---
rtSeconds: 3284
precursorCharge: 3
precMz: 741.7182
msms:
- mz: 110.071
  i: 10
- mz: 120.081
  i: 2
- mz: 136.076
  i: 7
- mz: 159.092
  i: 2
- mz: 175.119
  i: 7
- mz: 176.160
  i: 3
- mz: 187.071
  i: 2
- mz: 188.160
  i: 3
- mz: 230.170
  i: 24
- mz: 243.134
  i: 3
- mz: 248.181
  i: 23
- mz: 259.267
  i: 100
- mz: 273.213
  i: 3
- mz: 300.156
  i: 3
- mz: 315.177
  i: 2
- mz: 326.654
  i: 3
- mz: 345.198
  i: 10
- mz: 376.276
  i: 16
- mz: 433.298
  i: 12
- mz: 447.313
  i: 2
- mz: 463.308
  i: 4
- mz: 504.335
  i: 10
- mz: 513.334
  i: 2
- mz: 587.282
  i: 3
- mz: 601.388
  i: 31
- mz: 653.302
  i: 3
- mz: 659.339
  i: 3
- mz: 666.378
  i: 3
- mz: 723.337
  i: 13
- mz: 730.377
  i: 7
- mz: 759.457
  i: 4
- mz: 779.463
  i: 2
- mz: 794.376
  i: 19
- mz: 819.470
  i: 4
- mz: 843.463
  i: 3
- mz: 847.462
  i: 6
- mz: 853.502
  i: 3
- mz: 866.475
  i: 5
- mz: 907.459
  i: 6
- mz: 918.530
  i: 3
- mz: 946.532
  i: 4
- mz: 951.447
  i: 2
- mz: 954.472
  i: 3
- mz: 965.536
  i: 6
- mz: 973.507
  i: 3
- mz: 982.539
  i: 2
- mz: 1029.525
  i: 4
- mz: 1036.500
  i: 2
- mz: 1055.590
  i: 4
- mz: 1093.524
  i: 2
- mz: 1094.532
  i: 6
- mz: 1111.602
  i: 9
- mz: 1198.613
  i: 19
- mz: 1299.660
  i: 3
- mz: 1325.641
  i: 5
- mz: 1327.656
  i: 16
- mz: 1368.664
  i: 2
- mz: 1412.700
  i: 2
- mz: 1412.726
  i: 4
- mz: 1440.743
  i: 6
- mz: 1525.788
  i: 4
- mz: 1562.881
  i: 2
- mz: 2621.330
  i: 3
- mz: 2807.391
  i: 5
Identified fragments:
mz,ion
376.28,y1 +K[TMT6plex]
433.30,y2 +G
504.34,y3 +A
601.39,y4 +P
759.46,y6 +GT
723.34,b4
794.38,b5 +A
907.46,b6 +L
1036.50,b7 +E
1093.52,b8 +G
1299.66,y11-17
659.34,b4-64
730.38,b5-64
843.46,b6-64
1029.53,b8-64
300.16,int. LEG
230.17,whole tag
Shortlist:
1. [TMT6plex]-M[Oxidation]M[Oxidation]QAALEGLEEGTPAGK[TMT6plex] (99%)
Mods: a TMT 6/10/11-plex tag on the N-terminus, oxidation on M1, oxidation on M2 and a TMT 6/10/11-plex tag on K17
Chemical formula: C88[13C]8H161N21[15N]2O32S2
Precursor error: -0.0 ppm
Intensity explained: 33%
Protein match: Orotidine 5'-phosphate decarboxylase (pyrF, P25971)
Precursor neutral mass: 2222.133 Da
Residues whose order the peaks leave open: M1-A4, L9-E11, G12-T13

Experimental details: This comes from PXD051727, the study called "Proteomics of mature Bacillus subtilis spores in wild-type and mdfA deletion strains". The sample comes from Bacillus subtilis PY79. Conditions of this sample: strain: PY79; material: mature spores; extract: high pH reversed-phase peptide fraction; fraction: 2. Proteins were cut into peptides with trypsin. The experiment used Orbitrap Fusion as its mass spectrometer.